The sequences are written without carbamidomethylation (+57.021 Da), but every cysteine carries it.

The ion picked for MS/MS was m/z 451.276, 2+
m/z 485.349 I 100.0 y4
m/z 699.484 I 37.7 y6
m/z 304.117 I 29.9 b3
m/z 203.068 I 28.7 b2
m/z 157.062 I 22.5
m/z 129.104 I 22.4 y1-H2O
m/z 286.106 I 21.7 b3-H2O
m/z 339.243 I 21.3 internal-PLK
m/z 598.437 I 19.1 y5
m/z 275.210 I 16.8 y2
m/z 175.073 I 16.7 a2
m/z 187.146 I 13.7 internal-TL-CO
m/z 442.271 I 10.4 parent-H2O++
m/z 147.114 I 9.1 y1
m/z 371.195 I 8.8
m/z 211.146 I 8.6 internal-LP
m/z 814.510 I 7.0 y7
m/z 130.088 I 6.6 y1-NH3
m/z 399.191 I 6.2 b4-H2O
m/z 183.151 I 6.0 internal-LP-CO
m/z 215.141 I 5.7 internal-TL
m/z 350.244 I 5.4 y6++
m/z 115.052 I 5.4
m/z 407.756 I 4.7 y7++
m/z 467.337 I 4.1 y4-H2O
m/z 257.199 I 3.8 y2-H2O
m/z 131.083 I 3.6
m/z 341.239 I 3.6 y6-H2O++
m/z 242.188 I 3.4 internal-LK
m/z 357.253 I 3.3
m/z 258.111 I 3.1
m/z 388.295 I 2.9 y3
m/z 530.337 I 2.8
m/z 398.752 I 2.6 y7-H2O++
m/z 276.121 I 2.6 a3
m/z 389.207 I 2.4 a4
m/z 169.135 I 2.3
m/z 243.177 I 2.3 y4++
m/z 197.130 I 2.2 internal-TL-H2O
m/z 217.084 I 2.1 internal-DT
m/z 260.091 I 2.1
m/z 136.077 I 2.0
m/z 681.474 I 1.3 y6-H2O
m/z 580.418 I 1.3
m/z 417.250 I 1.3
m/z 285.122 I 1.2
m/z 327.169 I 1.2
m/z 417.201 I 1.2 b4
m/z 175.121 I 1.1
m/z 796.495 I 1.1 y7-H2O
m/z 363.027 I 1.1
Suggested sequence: SDTLPLKK
Conf.: 98%
Other contenders: none found
Modifications: none
Formula: C40H72N10O13
Calculated mass: 900.5280 Da
Bond coverage: 7 of 7
Precursor neutral mass: 900.537 Da
Residues the ladder does not order: none

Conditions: The sample material stems from Homo sapiens. Which fragmentation method? HCD.